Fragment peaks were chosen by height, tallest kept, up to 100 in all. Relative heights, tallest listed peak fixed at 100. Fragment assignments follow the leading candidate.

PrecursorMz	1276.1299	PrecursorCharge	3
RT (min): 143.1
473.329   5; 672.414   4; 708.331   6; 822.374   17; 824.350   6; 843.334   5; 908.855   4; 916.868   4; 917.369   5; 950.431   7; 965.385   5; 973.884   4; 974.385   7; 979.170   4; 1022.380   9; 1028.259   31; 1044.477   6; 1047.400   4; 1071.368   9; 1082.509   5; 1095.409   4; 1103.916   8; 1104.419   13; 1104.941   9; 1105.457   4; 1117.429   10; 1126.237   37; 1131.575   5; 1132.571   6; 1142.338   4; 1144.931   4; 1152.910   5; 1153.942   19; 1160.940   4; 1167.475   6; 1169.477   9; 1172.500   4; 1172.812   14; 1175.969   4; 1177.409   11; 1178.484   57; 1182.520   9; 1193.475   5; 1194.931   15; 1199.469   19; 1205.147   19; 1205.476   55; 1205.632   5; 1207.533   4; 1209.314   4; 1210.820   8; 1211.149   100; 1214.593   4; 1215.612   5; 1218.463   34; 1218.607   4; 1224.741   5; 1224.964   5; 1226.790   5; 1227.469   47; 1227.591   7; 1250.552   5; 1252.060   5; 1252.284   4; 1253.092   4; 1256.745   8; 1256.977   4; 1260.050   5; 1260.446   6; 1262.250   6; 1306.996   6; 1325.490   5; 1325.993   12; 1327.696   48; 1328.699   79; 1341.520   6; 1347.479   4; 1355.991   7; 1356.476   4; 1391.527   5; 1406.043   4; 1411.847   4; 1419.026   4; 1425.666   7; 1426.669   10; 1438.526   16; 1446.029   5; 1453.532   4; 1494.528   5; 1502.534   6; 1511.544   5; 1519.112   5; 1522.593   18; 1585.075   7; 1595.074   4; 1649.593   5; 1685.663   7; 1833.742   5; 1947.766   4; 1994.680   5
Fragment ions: y5 (708.331) | y6 (822.374) | y8 (950.431) | y9 (1117.429) | y12 (1522.593) | y13 (1685.663) | y13++ (843.334) | y14++ (916.868) | y15++ (973.884) | y16++ (1047.400) | y18++ (1194.931) | y20++ (1325.490) | b5 (824.350) | b8 (1177.409) | b10 (1438.526) | y10-H3PO4 (1182.520) | y11-NH3 (1391.527) | y15-NH3++ (965.385) | b9-H3PO4 (1193.475) | y14++ 13C (917.369) | y15++ 13C (974.385) | y20++ 13C (1325.993)
Candidate sequences:
1. [TMT6plex]-S[Phospho]QNNAS[Phospho]GENFS[Phospho]QM[Oxidation]NFYNQYS[Phospho]GANFEQER (prob. 0.75)
Neutral mass: 3825.368 Da

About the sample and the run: The sample is from Plasmodium falciparum 3D7. The sample: strain: 3D7 DiCre PP7-HA:loxP; material: schizonts (saponin-lysed parasite pellet); medium: RPMI 1640 with Albumax II in human erythrocytes; extract: SMOAC phosphopeptide enrichment, basic reversed-phase fractionation; tmt channels: vehicle (DMSO) vs rapamycin-induced PP7 disruption, 5 each; fraction: fraction 4. Proteins were cut into peptides with trypsin. The mass spectrometer used was Orbitrap Eclipse, with CID as the fragmentation method.